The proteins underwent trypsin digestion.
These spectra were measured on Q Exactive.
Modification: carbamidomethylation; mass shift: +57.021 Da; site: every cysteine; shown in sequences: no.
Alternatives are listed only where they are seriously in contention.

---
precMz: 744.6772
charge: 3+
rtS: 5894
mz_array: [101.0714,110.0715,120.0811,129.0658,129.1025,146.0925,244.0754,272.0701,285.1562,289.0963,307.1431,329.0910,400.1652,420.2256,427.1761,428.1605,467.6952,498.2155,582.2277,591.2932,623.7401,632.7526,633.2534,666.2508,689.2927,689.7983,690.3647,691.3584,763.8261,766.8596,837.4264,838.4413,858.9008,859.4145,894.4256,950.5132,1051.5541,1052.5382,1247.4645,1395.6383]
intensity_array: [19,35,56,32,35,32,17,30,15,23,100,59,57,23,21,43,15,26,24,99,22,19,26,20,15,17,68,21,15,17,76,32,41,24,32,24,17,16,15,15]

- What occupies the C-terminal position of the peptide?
  K = lysine.

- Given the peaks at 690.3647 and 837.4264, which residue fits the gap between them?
  Gap: 147.0617 | Match: phenylalanine (F) | Residue mass: 147.0684

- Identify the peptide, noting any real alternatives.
  QCGVAPSHDNDTLFVGNICK - 99%

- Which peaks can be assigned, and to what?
  - 101.07: a(1)
- 110.07: imm. H
- 120.08: imm. F
- 129.10: y(1)-H2O
- 272.07: b(2)-NH3
- 285.16: int GNI
- 289.10: b(2)
- 307.14: y(2)
- 329.09: b(3)-NH3
- 420.23: y(3)
- 427.18: b(4)-H2O
- 428.16: b(4)-NH3
- 467.70: b(9)-H2O^2
- 498.22: b(5)-H2O
- 582.23: b(11)-H2O^2
- 591.29: y(5)
- 632.75: b(12)-H2O^2
- 633.25: b(12)-NH3^2
- 666.25: int PSHDND
- 689.29: b(13)-H2O^2
- 689.80: b(13)-NH3^2
- 690.36: y(6)
- 766.86: y(13)^2
- 837.43: y(7)
- 858.90: y(15)^2
- 894.43: y(16)^2
- 950.51: y(8)
- 1051.55: y(9)
- 1395.64: y(12)